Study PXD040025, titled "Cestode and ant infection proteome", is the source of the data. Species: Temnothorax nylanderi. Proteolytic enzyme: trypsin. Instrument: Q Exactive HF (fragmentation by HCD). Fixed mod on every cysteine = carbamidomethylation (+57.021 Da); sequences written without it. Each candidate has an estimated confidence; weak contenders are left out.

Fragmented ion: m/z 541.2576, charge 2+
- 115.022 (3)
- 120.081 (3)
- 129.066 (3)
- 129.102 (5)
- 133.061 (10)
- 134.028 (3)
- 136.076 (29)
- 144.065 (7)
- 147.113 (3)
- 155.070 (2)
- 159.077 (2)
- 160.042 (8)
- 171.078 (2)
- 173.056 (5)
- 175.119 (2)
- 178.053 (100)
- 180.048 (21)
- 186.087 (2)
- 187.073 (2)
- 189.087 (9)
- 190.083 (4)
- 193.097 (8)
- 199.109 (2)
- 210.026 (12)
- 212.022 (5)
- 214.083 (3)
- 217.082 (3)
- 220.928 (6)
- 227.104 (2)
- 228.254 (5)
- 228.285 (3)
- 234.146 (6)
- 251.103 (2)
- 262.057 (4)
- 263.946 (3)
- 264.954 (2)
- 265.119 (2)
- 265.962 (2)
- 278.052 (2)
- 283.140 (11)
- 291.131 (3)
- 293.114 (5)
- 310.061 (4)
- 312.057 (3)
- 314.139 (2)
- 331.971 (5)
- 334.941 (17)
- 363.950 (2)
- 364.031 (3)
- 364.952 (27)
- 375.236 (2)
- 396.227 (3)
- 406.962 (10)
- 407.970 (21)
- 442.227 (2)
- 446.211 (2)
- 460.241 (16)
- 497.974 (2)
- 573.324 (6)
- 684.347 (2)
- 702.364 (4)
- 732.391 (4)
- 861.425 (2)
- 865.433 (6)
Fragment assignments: 129.102 y1-H2O, 136.076 Imm-Y, 147.113 y1, 189.087 a2, 217.082 b2, 234.146 y2, 442.227 y4-H2O, 460.241 y4, 573.324 y5, 702.364 y6, 865.433 y7
Call: DTYELPESK
ID confidence: 99%
Mods: none; Chemical formula: C47H72N10O19; Calculated mass: 1080.4975 Da; Explained intensity: 19%; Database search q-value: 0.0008